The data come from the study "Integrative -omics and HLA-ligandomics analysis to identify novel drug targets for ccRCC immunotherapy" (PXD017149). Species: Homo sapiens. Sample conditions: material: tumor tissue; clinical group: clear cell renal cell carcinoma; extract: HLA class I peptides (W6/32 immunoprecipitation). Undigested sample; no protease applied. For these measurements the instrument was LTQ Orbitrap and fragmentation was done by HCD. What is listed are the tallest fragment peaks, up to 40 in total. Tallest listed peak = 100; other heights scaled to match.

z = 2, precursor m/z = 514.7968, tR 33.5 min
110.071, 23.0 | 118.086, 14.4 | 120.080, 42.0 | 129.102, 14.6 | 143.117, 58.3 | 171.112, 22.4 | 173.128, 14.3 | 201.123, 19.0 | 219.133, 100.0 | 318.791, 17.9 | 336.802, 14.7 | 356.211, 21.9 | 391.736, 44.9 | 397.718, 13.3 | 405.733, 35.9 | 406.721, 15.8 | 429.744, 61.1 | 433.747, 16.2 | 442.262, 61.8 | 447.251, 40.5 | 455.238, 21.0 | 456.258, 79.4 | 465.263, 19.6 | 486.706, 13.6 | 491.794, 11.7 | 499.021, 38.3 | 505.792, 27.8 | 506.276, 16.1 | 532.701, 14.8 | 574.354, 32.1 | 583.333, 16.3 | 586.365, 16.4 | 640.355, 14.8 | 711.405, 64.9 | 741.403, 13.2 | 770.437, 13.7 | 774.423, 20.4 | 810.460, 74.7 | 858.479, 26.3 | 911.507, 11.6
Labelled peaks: [(118.086, "y1 +V"), (219.133, "y2 +T"), (574.354, "y5 +KQV"), (356.211, "y6²⁺ +H"), (858.479, "y7 +F"), (429.744, "y7²⁺"), (171.112, "b2 +GL"), (455.238, "b4 +FH"), (583.333, "b5 +K"), (810.460, "b7 +QV"), (405.733, "b7²⁺"), (911.507, "b8 +T"), (456.258, "b8²⁺"), (201.123, "y2-H2O"), (447.251, "b8-H2O²⁺"), (143.117, "a2"), (505.792, "precursor-H2O²⁺"), (110.071, "Imm-H"), (120.080, "Imm-F")]
Suggested sequence: GLFHKQVTV
Probability: 99%
Not ruled out: none in contention
Modifications: none
Formula: C48H77N13O12
Precursor mass error: -2.3 ppm
Explained intensity: 61%
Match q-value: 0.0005
Species: Homo sapiens
Order taken from the database: G1-L2, Q6-V7